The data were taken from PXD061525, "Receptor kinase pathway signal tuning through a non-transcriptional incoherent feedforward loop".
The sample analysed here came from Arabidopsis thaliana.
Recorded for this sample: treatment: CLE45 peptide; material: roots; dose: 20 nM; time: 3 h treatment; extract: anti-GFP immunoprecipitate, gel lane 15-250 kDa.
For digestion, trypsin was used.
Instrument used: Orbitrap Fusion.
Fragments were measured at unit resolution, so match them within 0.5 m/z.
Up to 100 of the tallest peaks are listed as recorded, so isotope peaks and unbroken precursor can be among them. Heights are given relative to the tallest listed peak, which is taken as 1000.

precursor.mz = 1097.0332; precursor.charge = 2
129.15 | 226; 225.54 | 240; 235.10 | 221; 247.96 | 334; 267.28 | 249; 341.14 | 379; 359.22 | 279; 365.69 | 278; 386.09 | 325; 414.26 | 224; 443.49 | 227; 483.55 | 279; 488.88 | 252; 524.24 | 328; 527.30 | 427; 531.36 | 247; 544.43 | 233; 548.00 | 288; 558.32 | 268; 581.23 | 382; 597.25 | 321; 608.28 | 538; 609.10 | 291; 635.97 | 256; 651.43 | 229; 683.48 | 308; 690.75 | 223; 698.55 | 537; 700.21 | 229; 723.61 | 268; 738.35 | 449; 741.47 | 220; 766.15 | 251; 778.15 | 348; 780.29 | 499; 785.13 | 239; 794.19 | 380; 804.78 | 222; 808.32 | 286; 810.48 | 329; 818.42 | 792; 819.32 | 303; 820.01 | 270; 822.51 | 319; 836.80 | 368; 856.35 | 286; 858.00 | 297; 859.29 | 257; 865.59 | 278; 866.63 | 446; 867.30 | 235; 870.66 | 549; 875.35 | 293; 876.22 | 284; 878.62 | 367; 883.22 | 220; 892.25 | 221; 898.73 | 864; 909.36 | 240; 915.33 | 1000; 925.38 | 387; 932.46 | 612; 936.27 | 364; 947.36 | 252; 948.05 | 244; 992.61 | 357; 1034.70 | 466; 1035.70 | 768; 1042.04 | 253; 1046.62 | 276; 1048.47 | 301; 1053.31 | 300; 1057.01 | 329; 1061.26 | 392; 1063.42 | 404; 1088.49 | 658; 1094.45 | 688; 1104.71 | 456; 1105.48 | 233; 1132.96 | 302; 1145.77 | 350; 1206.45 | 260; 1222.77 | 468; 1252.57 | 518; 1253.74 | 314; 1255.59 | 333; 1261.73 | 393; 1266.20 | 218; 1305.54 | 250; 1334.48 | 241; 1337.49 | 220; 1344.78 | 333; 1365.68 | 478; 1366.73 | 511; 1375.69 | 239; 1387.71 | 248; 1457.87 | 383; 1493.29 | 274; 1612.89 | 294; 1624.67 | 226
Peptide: TGWVHPNINLENPDSGVDTK (confidence 0.99)
PTMs: none
Formula: C95H145N27O33
Precursor mass error: +0.9 ppm
Bond coverage: 6 of 19
Observed mass: 2192.052 Da
Ions assigned:
- y(1)-H2O, 129.15
- y(2), 247.96
- y(10)^2, 531.36
- b(5), 581.23
- y(8), 818.42
- y(8) 13C, 819.32
- b(16)^2 or y(16)-H2O^2, 866.63
- y(9), 932.46
- y(19)^2, 1046.62
- y(10), 1061.26
- precursor-H2O^2, 1088.49
- b(11), 1261.73
- b(12), 1375.69
- y(15), 1612.89